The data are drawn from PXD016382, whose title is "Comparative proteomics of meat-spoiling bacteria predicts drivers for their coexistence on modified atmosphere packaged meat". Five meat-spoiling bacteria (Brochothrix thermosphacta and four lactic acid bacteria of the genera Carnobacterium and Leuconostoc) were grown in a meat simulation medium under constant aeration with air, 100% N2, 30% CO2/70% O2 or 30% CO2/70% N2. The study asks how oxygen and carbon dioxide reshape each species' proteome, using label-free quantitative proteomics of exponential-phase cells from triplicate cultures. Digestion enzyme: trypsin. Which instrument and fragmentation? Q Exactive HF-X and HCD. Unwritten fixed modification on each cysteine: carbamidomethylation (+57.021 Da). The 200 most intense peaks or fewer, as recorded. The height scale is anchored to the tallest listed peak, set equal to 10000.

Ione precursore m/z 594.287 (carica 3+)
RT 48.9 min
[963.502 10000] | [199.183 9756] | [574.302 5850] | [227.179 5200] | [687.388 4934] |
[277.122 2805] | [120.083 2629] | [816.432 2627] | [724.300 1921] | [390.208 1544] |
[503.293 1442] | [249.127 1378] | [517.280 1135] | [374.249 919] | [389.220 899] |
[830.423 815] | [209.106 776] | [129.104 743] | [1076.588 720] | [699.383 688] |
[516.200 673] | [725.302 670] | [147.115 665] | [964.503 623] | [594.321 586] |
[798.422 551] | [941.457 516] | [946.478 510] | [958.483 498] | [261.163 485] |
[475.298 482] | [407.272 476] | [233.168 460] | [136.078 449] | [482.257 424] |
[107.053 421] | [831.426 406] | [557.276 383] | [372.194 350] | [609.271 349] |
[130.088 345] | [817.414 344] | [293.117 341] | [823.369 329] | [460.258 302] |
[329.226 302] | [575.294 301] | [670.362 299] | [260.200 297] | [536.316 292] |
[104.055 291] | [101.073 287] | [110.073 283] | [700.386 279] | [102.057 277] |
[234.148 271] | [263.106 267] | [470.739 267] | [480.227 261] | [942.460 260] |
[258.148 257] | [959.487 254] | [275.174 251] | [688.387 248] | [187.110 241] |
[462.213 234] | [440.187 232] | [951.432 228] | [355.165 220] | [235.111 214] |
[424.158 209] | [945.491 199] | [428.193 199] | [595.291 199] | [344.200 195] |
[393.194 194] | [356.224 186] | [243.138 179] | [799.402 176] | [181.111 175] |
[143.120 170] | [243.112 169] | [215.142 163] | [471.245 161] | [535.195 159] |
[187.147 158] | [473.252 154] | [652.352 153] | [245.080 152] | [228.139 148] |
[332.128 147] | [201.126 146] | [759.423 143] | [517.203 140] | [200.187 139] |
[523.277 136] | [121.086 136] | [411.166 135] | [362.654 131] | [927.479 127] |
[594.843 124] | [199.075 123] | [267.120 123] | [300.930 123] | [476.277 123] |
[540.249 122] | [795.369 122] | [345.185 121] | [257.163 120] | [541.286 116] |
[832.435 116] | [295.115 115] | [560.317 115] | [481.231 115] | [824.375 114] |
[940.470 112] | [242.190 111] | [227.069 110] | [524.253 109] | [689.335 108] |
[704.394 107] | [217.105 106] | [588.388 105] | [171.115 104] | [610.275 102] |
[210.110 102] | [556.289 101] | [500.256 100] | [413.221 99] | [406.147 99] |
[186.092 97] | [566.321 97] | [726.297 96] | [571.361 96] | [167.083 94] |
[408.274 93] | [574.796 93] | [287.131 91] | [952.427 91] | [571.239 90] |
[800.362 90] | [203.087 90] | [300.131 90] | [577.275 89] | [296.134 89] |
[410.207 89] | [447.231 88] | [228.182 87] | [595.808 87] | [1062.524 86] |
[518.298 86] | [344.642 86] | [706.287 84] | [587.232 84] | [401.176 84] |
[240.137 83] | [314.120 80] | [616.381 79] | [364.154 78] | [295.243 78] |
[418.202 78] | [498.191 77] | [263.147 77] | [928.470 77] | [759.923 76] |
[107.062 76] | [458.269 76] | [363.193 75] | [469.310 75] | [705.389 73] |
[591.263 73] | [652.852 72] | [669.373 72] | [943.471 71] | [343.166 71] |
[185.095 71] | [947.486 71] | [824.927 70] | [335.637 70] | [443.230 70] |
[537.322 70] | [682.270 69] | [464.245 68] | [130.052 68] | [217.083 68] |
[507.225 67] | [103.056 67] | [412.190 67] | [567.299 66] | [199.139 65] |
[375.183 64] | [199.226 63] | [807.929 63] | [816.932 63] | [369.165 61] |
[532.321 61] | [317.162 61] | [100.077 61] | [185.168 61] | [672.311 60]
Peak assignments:
147.115,y1+ +K
260.200,y2+ +L
407.272,y3+ +F
536.316,y4+ +E
699.383,y5+ +Y
830.423,y6+ +M
958.483,y7+ +Q
209.106,b2+ +HA
393.194,b4+ +PS
480.227,b5+ +S
609.271,b6+ +E
724.300,b7+ +D
362.654,b7++
823.369,b8+ +V
412.190,b8++
951.432,b9+ +Q
129.104,y1-H2O+
130.088,y1-NH3+
242.190,y2-H2O+
940.470,y7-H2O+
941.457,y7-NH3+
470.739,y7-H2O++
375.183,b4-H2O+
462.213,b5-H2O+
591.263,b6-H2O+
296.134,b6-H2O++
706.287,b7-H2O+
181.111,a2+
795.369,a8+
101.073,imm(Q)
102.057,imm(E)
104.055,imm(M)
110.073,imm(H)
120.083,imm(F)
136.078,imm(Y)
121.086,imm(F) isotope
210.110,b2+ isotope
408.274,y3+ isotope
471.245,y7-H2O++ isotope
481.231,b5+ isotope
537.322,y4+ isotope
610.275,b6+ isotope
700.386,y5+ isotope
725.302,b7+ isotope
824.375,b8+ isotope
831.426,y6+ isotope
832.435,y6+ 2nd isotope
942.460,y7-NH3+ isotope
943.471,y7-NH3+ 2nd isotope
959.487,y7+ isotope
Best candidate: HAPSSEDVQMYEFLK (prob. 99%)
PTMs: none
Chemical formula: C79H117N19O26S
Matched intensity: 20%
Source protein: Probable GTP-binding protein EngB (yihA, A0A2R7ZZL0)
Location: 117-131
Species: Carnobacterium divergens
Residues the ladder does not order: H1-A2, P3-S4